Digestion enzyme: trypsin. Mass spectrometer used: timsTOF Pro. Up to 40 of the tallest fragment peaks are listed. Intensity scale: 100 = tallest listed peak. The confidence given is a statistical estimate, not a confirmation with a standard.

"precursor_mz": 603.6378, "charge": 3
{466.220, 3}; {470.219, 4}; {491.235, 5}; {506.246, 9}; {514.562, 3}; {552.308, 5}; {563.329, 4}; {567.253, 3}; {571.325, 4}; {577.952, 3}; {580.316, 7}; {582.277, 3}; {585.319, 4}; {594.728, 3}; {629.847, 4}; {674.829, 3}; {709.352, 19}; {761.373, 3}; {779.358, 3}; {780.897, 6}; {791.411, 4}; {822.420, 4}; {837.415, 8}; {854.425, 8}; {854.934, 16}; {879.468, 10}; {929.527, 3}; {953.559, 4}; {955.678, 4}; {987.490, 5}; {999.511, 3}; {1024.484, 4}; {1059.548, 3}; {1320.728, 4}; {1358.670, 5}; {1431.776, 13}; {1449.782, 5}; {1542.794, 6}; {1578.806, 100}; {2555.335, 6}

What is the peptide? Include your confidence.
1. TEEELKAEGIEYNVGK	99%

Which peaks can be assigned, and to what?
580.316 = y5; 709.352 = y6; 822.420 = y7; 879.468 = y8; 1320.728 = y12; 1449.782 = y13; 1578.806 = y14; 854.425 = y15(2+); 1431.776 = y13-H2O; 780.897 = y14-H2O(2+)

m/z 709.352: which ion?
The peak at m/z 709.352 belongs to y6, i.e. the last 6 residues (EYNVGK), charge 1+.